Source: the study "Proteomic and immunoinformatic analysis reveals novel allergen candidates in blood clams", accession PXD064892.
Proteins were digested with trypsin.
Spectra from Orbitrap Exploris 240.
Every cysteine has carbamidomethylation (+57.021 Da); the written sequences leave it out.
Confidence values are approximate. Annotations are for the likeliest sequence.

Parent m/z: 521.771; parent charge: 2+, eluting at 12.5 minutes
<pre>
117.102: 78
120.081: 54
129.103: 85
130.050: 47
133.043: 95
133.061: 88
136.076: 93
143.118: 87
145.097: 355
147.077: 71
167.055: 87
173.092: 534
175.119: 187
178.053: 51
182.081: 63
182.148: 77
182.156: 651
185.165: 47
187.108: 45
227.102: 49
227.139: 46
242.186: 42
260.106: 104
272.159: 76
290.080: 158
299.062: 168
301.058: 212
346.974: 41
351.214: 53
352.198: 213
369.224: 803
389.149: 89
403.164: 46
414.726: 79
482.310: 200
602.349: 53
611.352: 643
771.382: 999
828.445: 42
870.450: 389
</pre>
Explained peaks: no ion series assigned
Proposed sequence: none found